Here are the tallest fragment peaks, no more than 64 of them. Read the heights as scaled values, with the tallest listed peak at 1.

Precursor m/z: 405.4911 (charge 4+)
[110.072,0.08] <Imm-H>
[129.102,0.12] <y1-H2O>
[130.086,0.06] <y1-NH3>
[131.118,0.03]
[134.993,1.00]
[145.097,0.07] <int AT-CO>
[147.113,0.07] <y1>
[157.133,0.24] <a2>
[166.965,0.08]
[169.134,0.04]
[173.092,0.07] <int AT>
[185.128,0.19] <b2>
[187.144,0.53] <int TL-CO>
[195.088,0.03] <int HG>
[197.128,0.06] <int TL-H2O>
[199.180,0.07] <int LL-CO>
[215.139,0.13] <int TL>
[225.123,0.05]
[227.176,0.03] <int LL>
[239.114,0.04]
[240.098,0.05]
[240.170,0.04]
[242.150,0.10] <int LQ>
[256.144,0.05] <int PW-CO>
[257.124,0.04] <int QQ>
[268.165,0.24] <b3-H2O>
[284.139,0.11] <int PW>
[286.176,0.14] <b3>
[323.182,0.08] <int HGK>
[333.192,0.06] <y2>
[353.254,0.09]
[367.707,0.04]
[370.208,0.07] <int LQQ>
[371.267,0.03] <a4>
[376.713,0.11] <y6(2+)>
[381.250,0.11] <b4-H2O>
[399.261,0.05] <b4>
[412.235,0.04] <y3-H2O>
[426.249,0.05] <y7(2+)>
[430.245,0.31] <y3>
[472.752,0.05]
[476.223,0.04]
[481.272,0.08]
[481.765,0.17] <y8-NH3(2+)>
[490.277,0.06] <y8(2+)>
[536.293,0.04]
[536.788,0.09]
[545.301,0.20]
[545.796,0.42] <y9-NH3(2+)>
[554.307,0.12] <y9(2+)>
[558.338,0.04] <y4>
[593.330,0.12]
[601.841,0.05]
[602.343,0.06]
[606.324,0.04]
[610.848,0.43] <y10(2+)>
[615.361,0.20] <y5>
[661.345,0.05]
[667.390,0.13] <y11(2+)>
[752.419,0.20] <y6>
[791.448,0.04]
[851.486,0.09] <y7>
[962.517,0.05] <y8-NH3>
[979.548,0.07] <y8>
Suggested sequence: IATLLQQVHGKPWK (near certain)
Theoretical neutral mass: 1617.9355 Da
Mass error: -0.1 ppm
Intensity explained: 70%
Species: Homo sapiens
Neutral mass: 1617.935 Da

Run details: The material is from Homo sapiens. The proteins underwent trypsin digestion. The peptide ions were fragmented by HCD.